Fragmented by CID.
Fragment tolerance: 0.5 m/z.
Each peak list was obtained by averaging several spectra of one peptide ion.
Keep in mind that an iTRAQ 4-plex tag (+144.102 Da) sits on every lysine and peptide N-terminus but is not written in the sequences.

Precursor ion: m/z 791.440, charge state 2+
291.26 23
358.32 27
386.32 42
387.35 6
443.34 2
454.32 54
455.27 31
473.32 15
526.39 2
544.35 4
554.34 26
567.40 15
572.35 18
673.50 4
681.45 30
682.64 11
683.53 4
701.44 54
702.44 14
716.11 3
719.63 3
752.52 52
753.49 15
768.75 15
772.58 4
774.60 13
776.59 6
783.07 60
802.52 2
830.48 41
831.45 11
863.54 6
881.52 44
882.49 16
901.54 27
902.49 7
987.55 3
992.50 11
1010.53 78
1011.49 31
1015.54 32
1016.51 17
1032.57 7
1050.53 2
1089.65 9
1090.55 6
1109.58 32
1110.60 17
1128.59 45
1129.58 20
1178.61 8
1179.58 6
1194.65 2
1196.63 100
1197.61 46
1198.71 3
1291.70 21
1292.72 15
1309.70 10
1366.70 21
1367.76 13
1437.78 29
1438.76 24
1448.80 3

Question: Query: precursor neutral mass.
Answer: 1580.865 Da; that is (m/z − 1.00728) times 2.

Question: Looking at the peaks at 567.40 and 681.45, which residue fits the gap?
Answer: The peaks are 114.05 apart, matching asparagine (N) with residue mass 114.04.

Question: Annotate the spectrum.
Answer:
291.26 y1 +K
454.32 y2 +Y
567.40 y3 +I
681.45 y4 +N
752.52 y5 +A
881.52 y6 +E
1010.53 y7 +E
1109.58 y8 +V
1196.63 y9 +S
1309.70 y10 +I
1366.70 y11 +G
386.32 b3 +AGI
473.32 b4 +S
572.35 b5 +V
701.44 b6 +E
830.48 b7 +E
901.54 b8 +A
1015.54 b9 +N
1128.59 b10 +I
1291.70 b11 +Y
863.54 y6-H2O
992.50 y7-H2O
1178.61 y9-H2O
554.34 b5-H2O
358.32 a3
544.35 a5
673.50 a6
802.52 a7
987.55 a9
387.35 b3 isotope
682.64 y4 isotope
702.44 b6 isotope
753.49 y5 isotope
831.45 b7 isotope
882.49 y6 isotope
902.49 b8 isotope
1011.49 y7 isotope
1016.51 b9 isotope
1129.58 b10 isotope
1197.61 y9 isotope
1367.76 y11 isotope

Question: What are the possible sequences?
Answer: AGISVEEANIYK
Estimated confidence: near certain, 99%

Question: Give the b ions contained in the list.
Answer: b3, b4, b5, b6, b7, b8, b9, b10 and b11.

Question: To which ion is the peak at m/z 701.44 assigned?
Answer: Identity of m/z 701.44: b6 - the first 6 residues (AGISVE), charge 1+.

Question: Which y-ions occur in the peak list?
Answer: y1, y2, y3, y4, y5, y6, y7, y8, y9, y10 and y11.